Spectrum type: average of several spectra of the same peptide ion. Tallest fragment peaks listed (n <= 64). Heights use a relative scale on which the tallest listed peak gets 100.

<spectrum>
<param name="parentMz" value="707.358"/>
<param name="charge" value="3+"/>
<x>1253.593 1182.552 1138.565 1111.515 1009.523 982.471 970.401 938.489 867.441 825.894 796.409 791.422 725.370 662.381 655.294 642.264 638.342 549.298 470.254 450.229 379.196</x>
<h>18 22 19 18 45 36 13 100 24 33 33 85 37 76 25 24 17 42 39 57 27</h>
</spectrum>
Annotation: y(3) +TMK (379.196); y(4) +A (450.229); y(5) +V (549.298); y(6) +L (662.381); y(7) +E (791.422); y(8) +F (938.489); y(9) +A (1009.523); y(10) +E (1138.565); y(11) +D (1253.593); y(16)++ (825.894); b(5) (470.254); b(7) +PA (638.342); b(8) +S (725.370); b(9) +A (796.409); b(10) +A (867.441); b(11) +D (982.471); b(12) +E (1111.515); b(13) +A (1182.552)
Putative peptide: VIAADPASAADEAFELVATMK
Certainty: very strong, 99%
Alternatives: nothing close
Modified residues: none; Formula: C93H150N22O32S; Backbone bonds with an ion: 13 of 20; Stretches of unproven order: V1-D5, P6-A7, T19-K21

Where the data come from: The sample under study is from Zea mays. Fragmented using CID.